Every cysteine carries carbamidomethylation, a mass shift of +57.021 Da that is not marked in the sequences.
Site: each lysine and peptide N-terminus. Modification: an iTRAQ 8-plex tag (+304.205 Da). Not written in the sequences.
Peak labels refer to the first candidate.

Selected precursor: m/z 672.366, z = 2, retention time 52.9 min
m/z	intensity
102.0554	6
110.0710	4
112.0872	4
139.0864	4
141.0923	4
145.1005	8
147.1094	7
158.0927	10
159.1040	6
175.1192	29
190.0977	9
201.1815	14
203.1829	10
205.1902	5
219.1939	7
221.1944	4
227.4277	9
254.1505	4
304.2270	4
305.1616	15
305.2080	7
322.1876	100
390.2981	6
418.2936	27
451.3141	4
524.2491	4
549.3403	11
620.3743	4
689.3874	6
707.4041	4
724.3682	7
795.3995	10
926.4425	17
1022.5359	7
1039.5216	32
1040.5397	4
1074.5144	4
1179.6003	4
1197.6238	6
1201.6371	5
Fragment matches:
imm R-NH3: 112.0872
y1-NH3+: 158.0927
y1+: 175.1192
y2-NH3+: 305.1616
y2+: 322.1876
a1+: 390.2981
b1+: 418.2936
y4+: 524.2491
b2+: 549.3403
b3+: 620.3743
b4-H2O+: 689.3874
b4+: 707.4041
y6+: 724.3682
y7+: 795.3995
y8+: 926.4425
b7+: 1022.5359
Best match: LMASLSDFR (prob. 99%)
Elemental formula: C52[13C]7H98N15[15N]O17S | Calculated mass: 1342.7222 Da | Measured neutral mass: 1342.717 Da | Stretches of unproven order: S6-D7

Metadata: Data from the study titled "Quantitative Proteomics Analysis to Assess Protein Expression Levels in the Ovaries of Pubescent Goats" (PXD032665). The sample originates from Capra hircus. Recorded for this sample: strain: Anhui white goat; material: ovary; itraq mix: prepubertal and pubertal ovaries. Digested with trypsin. Spectrometer: Q Exactive HF.